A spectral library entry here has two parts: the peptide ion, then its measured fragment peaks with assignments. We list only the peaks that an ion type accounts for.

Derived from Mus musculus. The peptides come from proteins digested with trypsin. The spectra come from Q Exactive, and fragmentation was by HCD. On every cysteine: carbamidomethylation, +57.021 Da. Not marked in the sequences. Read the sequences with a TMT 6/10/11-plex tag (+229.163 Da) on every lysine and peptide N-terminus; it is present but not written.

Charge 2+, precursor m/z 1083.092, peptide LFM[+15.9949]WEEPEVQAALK
102.056,2 Imm-E
120.081,9 Imm-F
159.092,4 Imm-W
199.108,3 internal EP-28
227.103,11 internal EP
228.135,3 internal VQ
230.171,100 cleaved tag
315.260,25 a1
326.171,5 internal PEV
343.255,50 b1
376.276,56 y1
454.231,3 internal PEVQ
462.328,16 a2
489.361,26 y2
490.324,38 b2
560.398,20 y3
573.360,24 b3-64
631.435,16 y4
637.359,7 b3
742.468,5 y5-17
759.498,6 y5
795.444,3 a4
823.442,3 b4
858.562,7 y6
888.483,22 b5-64
952.482,3 b5
1017.525,21 b6-64
1051.092,14 p-64^2+
1051.592,22 p-64^2+ iso1
1213.704,5 y9
1243.619,3 b8-64
1244.630,3 b8-64 iso1
Probability correct: 99%

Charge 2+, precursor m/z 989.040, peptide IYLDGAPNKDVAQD
136.076,6 Imm-Y
230.170,100 cleaved tag
244.093,1 y2-18
315.259,30 a1
343.254,43 b1
473.294,1 internal KD
478.323,6 a2
506.318,22 b2
569.359,1 internal PNK
619.401,7 b3
684.388,10 internal PNKD
715.925,3 b9^2+
734.429,27 b4
764.928,1 b10-17^2+
773.437,17 b10^2+
773.938,18 b10^2+ iso1
783.457,1 internal PNKDV
791.452,9 b5
822.971,3 b11^2+
823.472,4 b11^2+ iso1
834.492,3 a6
835.497,3 a6 iso1
854.492,2 internal PNKDVA
862.489,9 b6
904.494,3 y6
922.516,3 b13^2+
980.530,1 p-17^2+
981.025,2 p-17^2+ iso1
1115.594,6 y8
1225.631,1 y10-18
1243.649,4 y10
Probability correct: 99%